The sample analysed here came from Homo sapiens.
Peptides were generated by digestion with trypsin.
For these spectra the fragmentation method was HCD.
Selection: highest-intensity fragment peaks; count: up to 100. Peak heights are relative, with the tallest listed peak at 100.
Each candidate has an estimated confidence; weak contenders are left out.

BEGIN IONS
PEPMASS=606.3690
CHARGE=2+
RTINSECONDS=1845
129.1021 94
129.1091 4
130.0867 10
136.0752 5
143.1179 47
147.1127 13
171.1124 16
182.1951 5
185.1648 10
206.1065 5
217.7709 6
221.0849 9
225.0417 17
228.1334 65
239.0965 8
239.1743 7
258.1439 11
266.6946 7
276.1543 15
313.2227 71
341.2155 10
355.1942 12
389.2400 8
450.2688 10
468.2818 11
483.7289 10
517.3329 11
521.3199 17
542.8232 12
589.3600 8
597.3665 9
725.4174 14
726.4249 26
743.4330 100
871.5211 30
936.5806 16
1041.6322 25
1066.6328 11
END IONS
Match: GLGLKPEKLEK (99%)
Mods: none; Theoretical neutral mass: 1210.7285 Da; Precursor error: -4.2 ppm; Intensity explained: 79%; Cleavages seen: 8 of 10; Source protein: Lysophosphatidylcholine acyltransferase 1 (LPCAT1, Q8NF37); Protein positions: 340-350
Identified fragments: 129.1021 (y1-H2O), 130.0867 (y1-NH3), 143.1179 (a2), 147.1127 (y1), 171.1124 (b2), 228.1334 (b3), 258.1439 (y2-H2O), 276.1543 (y2), 313.2227 (a4), 341.2155 (b4), 355.1942 (internal KPE), 389.2400 (y3), 468.2818 (internal LKPE), 517.3329 (y4), 521.3199 (y9++), 597.3665 (parent-H2O++), 725.4174 (y6-H2O), 743.4330 (y6), 871.5211 (y7), 936.5806 (b9), 1041.6322 (y9)